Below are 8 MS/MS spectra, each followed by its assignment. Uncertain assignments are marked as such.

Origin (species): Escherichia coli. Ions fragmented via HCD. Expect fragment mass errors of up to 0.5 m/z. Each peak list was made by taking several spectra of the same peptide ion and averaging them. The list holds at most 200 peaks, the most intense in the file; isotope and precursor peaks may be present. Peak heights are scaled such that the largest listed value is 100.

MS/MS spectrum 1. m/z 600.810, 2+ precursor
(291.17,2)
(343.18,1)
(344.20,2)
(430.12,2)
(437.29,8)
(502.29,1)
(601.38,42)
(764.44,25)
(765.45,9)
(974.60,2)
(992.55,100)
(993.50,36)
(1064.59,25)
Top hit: HAVEFVASNAR [weak, 60%]
Peak assignments: b3-NH3 (291.17), y3-NH3 (343.18), y4-NH3 (430.12), b4 (437.29), y7 (764.44), y7 13C (765.45), y9-H2O (974.60), y9 (992.55), y9 13C (993.50)

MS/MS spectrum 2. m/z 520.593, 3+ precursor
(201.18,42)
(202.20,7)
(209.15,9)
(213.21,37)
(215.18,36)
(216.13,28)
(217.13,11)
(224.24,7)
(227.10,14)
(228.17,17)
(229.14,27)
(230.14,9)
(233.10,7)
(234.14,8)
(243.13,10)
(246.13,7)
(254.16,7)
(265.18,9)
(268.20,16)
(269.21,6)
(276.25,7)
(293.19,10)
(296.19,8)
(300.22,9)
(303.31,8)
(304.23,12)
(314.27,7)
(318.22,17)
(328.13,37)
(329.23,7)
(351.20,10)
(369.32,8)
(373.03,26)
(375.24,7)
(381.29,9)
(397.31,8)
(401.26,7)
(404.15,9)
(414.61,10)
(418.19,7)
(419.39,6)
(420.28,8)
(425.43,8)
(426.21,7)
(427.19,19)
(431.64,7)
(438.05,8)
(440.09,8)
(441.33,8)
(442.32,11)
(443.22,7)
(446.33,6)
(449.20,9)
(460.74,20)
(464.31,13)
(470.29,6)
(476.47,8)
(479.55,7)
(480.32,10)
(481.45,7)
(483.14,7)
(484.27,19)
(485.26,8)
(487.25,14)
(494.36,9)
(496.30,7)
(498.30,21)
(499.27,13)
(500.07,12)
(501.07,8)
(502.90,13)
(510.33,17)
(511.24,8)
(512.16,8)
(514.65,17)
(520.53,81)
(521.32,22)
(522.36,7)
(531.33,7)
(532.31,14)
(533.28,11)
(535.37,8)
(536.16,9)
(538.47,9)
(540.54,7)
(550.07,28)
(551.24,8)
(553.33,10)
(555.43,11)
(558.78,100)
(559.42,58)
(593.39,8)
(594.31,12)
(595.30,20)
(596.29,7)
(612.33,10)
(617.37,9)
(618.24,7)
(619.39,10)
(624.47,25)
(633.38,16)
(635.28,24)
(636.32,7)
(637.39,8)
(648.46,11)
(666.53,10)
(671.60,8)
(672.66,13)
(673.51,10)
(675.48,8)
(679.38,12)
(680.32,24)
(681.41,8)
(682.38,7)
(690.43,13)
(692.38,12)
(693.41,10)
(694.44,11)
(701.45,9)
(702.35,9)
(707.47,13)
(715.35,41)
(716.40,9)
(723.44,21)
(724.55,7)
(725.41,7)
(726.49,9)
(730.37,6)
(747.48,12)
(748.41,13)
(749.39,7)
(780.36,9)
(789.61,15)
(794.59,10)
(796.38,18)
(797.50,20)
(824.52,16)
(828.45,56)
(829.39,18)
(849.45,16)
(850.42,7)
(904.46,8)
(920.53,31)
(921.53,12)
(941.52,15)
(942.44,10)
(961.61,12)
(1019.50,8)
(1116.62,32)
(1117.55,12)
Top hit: NTPMPVATLHAVN[Deamidated]GH [very strong, 99%]
Modifications: deamidation on N13
Bond coverage: 12 of 14
Peak assignments: y2 (213.21), b3-NH3 (296.19), y3 (328.13), y8++ (425.43), y4 (427.19), y9++ (460.74), y5 (498.30), y10++ (510.33), y11++ (558.78), y12++ (624.47), y6 (635.28), y6 13C (636.32), y14++ (723.44), y7 (748.41), y7 13C (749.39), y8 (849.45), y8 13C (850.42), y9 (920.53), y9 13C (921.53), y10 (1019.50), y11 (1116.62), y11 13C (1117.55)

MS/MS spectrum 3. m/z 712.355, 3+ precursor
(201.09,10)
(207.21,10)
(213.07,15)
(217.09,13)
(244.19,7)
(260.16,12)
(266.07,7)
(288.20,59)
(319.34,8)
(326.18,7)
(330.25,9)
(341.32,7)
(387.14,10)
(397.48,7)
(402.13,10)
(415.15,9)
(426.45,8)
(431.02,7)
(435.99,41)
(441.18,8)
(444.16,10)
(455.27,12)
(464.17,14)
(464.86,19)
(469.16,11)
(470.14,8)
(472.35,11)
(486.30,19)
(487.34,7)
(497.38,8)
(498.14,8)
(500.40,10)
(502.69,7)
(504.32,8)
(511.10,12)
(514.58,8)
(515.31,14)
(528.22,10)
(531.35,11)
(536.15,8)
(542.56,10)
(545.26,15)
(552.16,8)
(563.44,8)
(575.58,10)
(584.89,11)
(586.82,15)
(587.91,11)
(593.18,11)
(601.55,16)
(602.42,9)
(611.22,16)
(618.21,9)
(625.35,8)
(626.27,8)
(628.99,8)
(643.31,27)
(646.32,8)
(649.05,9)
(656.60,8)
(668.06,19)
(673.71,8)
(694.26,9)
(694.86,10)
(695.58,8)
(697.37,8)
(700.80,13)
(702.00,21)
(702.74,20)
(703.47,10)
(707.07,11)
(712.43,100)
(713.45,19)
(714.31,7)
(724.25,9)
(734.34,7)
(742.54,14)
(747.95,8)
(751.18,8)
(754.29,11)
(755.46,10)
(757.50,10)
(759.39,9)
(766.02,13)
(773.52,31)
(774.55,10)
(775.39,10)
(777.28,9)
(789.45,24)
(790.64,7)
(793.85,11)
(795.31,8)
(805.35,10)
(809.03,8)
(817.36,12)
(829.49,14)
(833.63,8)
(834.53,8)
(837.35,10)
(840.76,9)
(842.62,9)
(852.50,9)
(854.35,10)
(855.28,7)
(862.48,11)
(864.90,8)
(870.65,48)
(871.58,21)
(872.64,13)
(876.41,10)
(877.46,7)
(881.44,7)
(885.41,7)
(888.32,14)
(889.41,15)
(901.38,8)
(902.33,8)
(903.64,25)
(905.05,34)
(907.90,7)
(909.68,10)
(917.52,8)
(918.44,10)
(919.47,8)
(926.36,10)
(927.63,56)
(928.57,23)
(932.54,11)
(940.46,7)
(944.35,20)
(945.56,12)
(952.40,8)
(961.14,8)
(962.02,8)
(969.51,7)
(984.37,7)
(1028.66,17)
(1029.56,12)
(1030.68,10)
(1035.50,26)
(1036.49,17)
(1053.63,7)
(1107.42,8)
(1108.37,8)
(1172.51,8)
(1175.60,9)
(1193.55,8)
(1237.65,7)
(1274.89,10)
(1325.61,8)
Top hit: DPNSTKADDYTGPATDLLLK [very strong, 99%]
Modifications: none
Bond coverage: 12 of 19
Peak assignments: b2 (213.07), y2 (260.16), y8++ (435.99), y4 (486.30), y4 13C (487.34), y5 (601.55), b6 (643.31), y7 (773.52), y7 13C (774.55), b8 (829.49), y8 (870.65), y8 13C (871.58), y17++ (905.05), y9 (927.63), y9 13C (928.57), b9 (944.35), y10 (1028.66), y10 13C (1029.56), b10 (1107.42)

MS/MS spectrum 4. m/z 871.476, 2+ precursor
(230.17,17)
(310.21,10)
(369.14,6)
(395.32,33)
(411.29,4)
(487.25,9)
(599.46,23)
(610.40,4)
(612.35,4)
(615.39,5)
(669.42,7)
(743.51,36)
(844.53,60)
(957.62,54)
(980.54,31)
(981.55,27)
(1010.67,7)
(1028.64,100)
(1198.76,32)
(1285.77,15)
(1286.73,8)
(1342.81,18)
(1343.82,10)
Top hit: AGVN[Deamidated]GGSGIALTGSPITLR [strong, 90%]
Modifications: deamidation on N4
Bond coverage: 8 of 18
Peak assignments: y5 (599.46), y6-NH3 (669.42), y7 (743.51), y8 (844.53), y9 (957.62), y10-H2O (1010.67), y10 (1028.64), y12 (1198.76), y13 (1285.77), y13 13C (1286.73), y14 (1342.81), y14 13C (1343.82)

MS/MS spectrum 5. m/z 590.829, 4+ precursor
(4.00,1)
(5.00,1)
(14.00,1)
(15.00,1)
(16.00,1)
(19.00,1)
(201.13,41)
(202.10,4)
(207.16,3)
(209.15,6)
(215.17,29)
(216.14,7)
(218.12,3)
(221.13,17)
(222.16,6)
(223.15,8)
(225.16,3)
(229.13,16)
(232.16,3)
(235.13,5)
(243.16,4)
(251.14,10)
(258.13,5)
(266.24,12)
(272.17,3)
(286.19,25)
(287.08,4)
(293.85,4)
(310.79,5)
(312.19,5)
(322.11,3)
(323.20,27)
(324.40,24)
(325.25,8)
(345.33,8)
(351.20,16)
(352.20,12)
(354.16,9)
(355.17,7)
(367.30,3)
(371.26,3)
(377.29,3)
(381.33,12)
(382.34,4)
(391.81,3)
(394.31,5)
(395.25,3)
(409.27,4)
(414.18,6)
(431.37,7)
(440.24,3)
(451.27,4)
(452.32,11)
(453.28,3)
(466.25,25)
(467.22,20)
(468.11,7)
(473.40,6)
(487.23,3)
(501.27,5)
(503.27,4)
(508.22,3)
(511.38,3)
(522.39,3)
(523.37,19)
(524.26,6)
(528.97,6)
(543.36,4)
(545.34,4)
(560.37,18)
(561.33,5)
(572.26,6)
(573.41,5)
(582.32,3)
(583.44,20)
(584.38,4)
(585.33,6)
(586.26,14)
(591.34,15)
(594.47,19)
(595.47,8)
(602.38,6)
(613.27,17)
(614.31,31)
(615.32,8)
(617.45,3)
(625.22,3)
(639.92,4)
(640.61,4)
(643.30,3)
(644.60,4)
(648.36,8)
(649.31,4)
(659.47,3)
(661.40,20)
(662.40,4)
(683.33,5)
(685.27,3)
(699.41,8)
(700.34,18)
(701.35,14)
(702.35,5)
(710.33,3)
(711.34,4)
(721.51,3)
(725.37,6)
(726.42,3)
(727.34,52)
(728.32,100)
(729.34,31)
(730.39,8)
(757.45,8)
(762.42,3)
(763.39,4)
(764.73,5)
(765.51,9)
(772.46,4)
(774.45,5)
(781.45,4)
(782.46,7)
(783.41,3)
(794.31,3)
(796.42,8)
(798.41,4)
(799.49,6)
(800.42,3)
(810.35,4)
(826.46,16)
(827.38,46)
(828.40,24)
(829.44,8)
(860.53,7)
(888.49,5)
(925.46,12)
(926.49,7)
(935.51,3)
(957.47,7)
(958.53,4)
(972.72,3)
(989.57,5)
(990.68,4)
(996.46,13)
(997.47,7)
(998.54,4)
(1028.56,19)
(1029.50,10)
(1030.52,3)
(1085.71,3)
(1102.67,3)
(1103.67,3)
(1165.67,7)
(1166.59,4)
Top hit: DIGLPGVADAHIVLTNLTSQIGR [strong, 90%]
Modifications: none
Bond coverage: 11 of 22
Peak assignments: a2 (201.13), y2-NH3 (215.17), b2 (229.13), y2 (232.16), b3 (286.19), y3 (345.33), b4-H2O (381.33), b4-H2O 13C (382.34), y4 (473.40), y5 (560.37), y5 13C (561.33), y6 (661.40), y6 13C (662.40), b15-H2O++ (728.32), y7 (774.45), y8 (888.49), y9 (989.57), y9 13C (990.68), b11-H2O (1028.56), b11-H2O 13C (1029.50), y10 (1102.67)

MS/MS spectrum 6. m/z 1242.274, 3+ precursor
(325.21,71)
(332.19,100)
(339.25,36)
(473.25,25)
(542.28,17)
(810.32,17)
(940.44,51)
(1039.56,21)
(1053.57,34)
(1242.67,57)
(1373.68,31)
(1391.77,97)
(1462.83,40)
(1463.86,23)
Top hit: FSDVPNLTSLC[Carbamidomethyl]YNAPLTPQGSAPLQLSQPHHTAY [weak, 60%]
Peak assignments: b3-H2O (332.19), y4-H2O (473.25), y8 (940.44), y9 (1053.57), y25-H2O++ or y12-H2O (1373.68), y12 (1391.77), y13 (1462.83), y13 13C (1463.86)

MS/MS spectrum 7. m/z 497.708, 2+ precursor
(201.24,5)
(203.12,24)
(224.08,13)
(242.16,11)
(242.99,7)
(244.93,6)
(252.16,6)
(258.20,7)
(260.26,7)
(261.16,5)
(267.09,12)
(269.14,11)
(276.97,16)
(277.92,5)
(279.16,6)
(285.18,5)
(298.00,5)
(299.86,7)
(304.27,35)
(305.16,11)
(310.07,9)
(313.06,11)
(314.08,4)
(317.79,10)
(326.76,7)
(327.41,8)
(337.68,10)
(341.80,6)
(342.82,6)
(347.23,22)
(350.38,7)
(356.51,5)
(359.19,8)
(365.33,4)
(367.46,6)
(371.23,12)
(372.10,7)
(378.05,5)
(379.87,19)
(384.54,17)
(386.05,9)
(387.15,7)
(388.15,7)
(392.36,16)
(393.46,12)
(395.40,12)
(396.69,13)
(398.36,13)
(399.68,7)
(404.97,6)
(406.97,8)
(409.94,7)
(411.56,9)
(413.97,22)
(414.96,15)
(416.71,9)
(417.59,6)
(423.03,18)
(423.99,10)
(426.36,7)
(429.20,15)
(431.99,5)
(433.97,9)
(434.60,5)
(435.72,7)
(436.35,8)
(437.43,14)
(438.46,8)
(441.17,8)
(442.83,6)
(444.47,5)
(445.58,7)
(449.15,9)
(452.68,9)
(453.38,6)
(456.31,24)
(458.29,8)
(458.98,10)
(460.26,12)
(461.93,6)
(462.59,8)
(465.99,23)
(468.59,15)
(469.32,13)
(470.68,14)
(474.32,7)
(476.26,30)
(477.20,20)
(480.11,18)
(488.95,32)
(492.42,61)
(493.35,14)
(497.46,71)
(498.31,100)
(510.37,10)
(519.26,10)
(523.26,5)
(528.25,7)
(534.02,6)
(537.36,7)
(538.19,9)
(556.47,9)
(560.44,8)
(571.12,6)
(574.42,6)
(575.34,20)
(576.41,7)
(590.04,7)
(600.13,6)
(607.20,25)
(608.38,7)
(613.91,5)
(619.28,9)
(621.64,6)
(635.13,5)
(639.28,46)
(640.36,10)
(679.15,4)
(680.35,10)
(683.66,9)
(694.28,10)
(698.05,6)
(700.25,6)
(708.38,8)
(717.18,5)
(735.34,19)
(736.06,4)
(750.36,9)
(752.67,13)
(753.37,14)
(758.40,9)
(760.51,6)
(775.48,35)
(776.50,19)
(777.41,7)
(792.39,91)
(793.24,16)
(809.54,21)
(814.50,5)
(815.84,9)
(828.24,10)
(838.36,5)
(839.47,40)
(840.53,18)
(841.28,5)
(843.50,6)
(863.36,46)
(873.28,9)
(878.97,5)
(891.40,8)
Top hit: MAGQMGN[Deamidated]ER [very strong, 99%]
Modifications: deamidation on N7
Bond coverage: 5 of 8
Peak assignments: b2 (203.12), b3-H2O (242.16), y2 or y5++ (304.27), b4 (388.15), y4 (476.26), precursor-H2O++ (488.95), b5 (519.26), y5 (607.20), y5 13C (608.38), y6 (735.34), y7 (792.39), y7 13C (793.24), y8 (863.36)

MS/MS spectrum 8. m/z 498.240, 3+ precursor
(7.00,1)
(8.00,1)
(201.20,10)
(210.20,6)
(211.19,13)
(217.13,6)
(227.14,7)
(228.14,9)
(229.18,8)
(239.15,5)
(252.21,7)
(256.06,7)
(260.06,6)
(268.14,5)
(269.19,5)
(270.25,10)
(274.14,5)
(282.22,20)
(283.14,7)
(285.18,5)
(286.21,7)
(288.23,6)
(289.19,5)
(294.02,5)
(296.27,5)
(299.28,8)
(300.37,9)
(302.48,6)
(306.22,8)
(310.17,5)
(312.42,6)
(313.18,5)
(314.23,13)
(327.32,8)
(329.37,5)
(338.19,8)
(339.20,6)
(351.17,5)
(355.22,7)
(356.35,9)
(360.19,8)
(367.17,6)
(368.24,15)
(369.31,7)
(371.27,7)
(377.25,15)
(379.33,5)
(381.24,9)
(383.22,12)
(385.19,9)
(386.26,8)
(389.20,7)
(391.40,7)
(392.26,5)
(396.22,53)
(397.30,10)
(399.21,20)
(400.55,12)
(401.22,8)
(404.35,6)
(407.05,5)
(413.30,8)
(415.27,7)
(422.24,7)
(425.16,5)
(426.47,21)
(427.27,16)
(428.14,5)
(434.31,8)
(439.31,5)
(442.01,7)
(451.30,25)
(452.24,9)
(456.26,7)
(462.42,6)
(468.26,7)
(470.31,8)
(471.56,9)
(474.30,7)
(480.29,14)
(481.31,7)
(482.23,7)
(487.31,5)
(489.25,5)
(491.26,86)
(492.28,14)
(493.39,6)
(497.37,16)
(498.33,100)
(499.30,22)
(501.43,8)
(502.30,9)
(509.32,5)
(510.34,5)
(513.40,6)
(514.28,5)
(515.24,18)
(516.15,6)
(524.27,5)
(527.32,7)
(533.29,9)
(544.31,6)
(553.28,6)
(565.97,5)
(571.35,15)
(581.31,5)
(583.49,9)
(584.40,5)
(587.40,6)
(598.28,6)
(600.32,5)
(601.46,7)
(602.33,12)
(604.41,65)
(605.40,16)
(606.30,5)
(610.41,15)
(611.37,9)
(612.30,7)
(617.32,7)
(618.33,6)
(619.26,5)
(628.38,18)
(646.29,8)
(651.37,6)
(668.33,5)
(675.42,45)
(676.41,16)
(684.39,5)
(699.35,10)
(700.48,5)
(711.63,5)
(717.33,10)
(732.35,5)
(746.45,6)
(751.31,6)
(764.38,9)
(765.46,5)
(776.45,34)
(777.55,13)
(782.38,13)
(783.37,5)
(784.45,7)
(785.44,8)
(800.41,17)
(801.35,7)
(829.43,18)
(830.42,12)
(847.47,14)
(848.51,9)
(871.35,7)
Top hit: N[Deamidated]GTDGSLATAINAMR [very strong, 99%]
Modifications: deamidation on N1
Bond coverage: 10 of 14
Peak assignments: b3 (274.14), y2-H2O (288.23), y2 (306.22), y3-NH3 (360.19), y3 (377.25), b4 (389.20), y4-NH3 (474.30), y4 (491.26), y4 13C (492.28), b6 (533.29), y5 (604.41), y5 13C (605.40), y12++ (610.41), b7 (646.29), y6 (675.42), y6 13C (676.41), b8-H2O (699.35), b8-H2O 13C (700.48), b8 (717.33), y7 (776.45), y7 13C (777.55), b9-H2O (800.41), y8 (847.47), y8 13C (848.51)